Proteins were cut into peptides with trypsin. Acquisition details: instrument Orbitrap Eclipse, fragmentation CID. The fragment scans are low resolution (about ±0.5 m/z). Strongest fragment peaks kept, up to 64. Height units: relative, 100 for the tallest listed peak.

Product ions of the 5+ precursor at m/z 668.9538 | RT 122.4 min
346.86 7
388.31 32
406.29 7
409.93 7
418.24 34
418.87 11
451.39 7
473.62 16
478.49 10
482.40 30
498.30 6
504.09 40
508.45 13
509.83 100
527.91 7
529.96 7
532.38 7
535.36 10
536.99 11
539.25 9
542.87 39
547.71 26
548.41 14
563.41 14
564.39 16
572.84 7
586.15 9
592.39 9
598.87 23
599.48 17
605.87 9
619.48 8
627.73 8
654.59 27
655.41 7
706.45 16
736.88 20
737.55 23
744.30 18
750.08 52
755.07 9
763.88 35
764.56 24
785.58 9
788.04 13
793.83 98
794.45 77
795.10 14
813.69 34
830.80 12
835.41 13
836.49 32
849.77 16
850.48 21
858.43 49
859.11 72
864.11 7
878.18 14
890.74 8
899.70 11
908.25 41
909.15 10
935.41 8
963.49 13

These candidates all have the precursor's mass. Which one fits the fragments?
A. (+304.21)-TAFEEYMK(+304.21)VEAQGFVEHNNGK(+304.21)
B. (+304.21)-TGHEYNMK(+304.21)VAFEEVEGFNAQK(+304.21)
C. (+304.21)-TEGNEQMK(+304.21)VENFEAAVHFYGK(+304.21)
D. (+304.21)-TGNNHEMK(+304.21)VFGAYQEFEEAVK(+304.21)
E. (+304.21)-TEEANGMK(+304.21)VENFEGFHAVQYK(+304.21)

The peptide is (+304.21)-TEGNEQMK(+304.21)VENFEAAVHFYGK(+304.21) (C). b and y ions with a match: 5 for A, 8 for B, 27 for C, 6 for D and 8 for E.

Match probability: 0.99
Ions assigned: [(451.39, "y1 +K(+304.21)"), (508.45, "y2 +G"), (409.93, "y4^2 +FY"), (478.49, "y5^2 +H"), (527.91, "y6^2 +V"), (563.41, "y7^2 +A"), (736.88, "y10^2 +FEA"), (529.96, "y11^3 +N"), (858.43, "y12^2 +E"), (572.84, "y12^3"), (908.25, "y13^2 +V"), (605.87, "y13^3"), (750.08, "y14^3 +K(+304.21)"), (836.49, "y16^3 +QM"), (406.29, "b1 +(+304.21)-T"), (535.36, "b2 +E"), (592.39, "b3 +G"), (706.45, "b4 +N"), (835.41, "b5 +E"), (963.49, "b6 +Q"), (763.88, "b8^2 +MK(+304.21)"), (813.69, "b9^2 +V"), (878.18, "b10^2 +E"), (564.39, "a3"), (793.83, "y11^2 or y15^3"), (935.41, "b11^2 or a6")]